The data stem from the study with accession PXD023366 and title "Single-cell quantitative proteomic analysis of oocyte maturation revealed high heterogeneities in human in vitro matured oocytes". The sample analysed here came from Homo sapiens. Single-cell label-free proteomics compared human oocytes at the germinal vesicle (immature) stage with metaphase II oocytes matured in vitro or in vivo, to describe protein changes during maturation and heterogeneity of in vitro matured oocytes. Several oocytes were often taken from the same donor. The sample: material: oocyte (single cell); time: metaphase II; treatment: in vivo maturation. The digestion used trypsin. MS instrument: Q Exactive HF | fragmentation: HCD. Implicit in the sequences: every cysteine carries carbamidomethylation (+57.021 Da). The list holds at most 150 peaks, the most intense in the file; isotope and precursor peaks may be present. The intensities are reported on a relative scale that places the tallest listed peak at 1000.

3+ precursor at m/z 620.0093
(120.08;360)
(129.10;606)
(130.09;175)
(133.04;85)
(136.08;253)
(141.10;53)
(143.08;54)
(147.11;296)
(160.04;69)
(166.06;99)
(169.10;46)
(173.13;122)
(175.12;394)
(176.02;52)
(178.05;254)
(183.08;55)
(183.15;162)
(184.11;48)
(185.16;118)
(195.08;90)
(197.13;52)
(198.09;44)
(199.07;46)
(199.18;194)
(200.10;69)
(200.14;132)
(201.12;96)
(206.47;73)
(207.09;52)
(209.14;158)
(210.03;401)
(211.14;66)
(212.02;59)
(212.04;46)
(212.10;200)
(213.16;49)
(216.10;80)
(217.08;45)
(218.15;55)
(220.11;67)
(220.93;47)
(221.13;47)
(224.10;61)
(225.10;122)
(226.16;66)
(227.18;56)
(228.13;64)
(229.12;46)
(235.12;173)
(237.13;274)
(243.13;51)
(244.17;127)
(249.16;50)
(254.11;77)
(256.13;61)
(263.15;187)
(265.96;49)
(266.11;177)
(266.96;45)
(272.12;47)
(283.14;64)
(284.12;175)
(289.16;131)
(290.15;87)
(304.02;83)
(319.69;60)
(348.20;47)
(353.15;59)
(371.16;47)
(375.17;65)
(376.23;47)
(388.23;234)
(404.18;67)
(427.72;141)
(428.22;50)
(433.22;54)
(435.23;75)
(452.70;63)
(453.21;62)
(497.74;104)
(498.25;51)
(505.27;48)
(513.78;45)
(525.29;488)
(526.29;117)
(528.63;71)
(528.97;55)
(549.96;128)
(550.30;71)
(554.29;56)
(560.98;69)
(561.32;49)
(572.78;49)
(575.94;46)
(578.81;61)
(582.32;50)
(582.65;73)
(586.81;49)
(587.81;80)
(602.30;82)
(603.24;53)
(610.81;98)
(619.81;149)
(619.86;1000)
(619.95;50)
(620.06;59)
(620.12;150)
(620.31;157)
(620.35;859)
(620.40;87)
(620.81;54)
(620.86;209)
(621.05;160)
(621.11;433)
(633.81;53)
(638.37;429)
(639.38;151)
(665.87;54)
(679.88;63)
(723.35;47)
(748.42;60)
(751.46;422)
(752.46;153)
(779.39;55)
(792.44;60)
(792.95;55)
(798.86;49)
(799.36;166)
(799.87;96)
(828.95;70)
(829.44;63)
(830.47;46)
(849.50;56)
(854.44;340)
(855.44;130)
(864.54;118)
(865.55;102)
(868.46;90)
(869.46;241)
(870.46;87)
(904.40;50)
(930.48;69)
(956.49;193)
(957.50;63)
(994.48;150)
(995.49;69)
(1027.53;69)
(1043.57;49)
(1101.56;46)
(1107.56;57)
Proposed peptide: IPHVQGM[+15.9949]SQILIHVNR (99%)
Precursor mass error: +0.9 ppm
Intensity explained: 24%
Backbone bonds with an ion: 11 of 15
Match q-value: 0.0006
From protein: KH domain-containing protein 3 (KHDC3L, Q587J8)
Protein positions: 63-78
Order not fixed by the main ion series: V4-M7, S8-Q9
Annotated peaks:
y1 175.12
y2 289.16
y3 388.23
y4 525.29
y4++ 263.15
y5 638.37
y5++ 319.69
y6 751.46
y6++ 376.23
y7 864.54
y14+++ 549.96
y15+++ 582.32
b2 211.14
b3 348.20
b7 779.39
b9 994.48
b9++ 497.74
b10 1107.56
b10++ 554.29
b9-CH4SO 930.48
b10-CH4SO 1043.57
a2 183.15
b9++ isotope 498.25
y4 isotope 526.29
y14+++ isotope 550.30
y15+++ isotope 582.65
y5 isotope 639.38
y6 isotope 752.46
y7 isotope 865.55
b9 isotope 995.49